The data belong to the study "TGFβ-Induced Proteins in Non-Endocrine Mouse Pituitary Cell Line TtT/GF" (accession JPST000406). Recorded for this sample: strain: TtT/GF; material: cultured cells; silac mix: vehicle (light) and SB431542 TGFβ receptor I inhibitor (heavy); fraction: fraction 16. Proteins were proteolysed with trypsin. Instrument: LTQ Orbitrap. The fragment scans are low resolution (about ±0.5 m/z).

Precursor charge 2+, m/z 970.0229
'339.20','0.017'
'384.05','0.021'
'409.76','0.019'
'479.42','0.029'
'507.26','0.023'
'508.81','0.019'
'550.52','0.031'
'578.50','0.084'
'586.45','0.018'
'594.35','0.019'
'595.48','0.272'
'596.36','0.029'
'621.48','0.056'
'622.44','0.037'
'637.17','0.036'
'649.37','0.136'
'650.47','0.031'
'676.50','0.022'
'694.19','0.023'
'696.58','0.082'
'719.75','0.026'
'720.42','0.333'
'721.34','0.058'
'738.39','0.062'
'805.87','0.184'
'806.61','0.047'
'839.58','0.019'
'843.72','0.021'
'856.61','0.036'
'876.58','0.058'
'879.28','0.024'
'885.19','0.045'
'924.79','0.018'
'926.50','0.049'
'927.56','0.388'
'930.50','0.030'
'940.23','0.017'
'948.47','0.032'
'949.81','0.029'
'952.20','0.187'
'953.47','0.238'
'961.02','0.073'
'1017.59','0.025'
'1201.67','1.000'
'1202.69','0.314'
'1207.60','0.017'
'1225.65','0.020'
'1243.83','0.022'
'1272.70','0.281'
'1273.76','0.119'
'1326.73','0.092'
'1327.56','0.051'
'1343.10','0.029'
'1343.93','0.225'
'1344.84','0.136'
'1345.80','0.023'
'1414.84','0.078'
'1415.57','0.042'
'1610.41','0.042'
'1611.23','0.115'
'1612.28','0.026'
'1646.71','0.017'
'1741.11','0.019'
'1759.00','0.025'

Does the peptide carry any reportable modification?
Yes, report a heavy SILAC label on R20.

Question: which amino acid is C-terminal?
Arginine (R)

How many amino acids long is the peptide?
Peptide length = 20 residues.

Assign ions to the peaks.
595.48 y5, 696.58 y6, 843.72 y7, 930.50 y8, 1017.59 y9, 1201.67 y11, 1272.70 y12, 637.17 y12²⁺, 1343.93 y13, 1414.84 y14, 1611.23 y16, 805.87 y16²⁺, 856.61 y17²⁺, 885.19 y18²⁺, 738.39 b9, 1243.83 b14, 1759.00 b19, 507.26 b6-H2O, 649.37 b8-H2O, 720.42 b9-H2O, 1225.65 b14-H2O, 578.50 b7-H2O or y5-NH3, 1326.73 b15-H2O or y13-NH3, 650.47 b8-H2O+i, 721.34 b9-H2O+i, 1202.69 y11+i, 1273.76 y12+i, 1612.28 y16+i

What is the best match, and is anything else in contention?
AVGTPVAAAPSSSFTPGFLR[Label:13C(6)] [confident, 99%]

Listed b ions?
b9, b14 and b19.

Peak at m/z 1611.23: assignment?
The ion y16 gives the peak at m/z 1611.23; it corresponds to the last 16 residues (PVAAAPSSSFTPGFLR), charge 1+.